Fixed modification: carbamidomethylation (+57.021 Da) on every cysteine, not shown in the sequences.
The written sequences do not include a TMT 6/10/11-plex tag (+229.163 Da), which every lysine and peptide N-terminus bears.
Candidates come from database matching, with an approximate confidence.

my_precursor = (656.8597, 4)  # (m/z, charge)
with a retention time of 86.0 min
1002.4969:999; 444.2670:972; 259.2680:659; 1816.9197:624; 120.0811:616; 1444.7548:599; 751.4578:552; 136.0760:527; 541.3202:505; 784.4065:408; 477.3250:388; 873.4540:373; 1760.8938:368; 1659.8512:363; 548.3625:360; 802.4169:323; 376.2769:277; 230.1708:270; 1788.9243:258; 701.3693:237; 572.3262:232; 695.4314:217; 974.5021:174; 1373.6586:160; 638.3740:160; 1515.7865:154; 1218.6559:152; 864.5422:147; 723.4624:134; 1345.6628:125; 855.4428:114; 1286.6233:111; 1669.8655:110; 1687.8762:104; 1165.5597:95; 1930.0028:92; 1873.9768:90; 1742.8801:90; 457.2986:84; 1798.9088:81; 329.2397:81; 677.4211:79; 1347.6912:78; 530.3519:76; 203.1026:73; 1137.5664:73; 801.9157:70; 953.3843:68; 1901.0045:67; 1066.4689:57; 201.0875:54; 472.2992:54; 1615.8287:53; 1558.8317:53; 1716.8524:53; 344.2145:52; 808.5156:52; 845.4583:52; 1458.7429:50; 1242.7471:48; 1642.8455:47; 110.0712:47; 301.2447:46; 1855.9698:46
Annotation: 376.2769 y1; 477.3250 y2; 548.3625 y3; 695.4314 y4; 808.5156 y5; 1347.6912 y10; 1444.7548 y11; 1515.7865 y12; 801.9157 y13^2; 1659.8512 y14; 1760.8938 y15; 1873.9768 y16; 329.2397 b1; 444.2670 b2; 541.3202 b3; 638.3740 b4; 751.4578 b5; 864.5422 b6; 1687.8762 b15; 1816.9197 b16; 1930.0028 b17; 530.3519 y3-H2O; 677.4211 y4-H2O; 1742.8801 y15-H2O; 1855.9698 y16-H2O; 1669.8655 b15-H2O; 1798.9088 b16-H2O; 301.2447 a1; 723.4624 a5; 1788.9243 a16; 203.1026 int(TT); 120.0811 imm(F); 230.1708 intact tag
Putative peptide: VDPPILTGSAPEGTTELFATK + a sodium ion in place of a proton (+21.982 Da) (site open)
Probability: 90%
Close rivals: nothing close
Protein match: Asparagine--tRNA ligase (asnS, P39772)
Location: 152-172
Species: Bacillus subtilis
Measured neutral mass: 2623.410 Da

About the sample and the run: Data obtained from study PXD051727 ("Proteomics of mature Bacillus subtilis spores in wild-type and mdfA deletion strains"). Sample: Bacillus subtilis PY79. Experimental condition: strain: PY79; material: mature spores; extract: high pH reversed-phase peptide fraction; fraction: 4. The enzyme used for digestion was trypsin. Analysis was carried out on Orbitrap Fusion.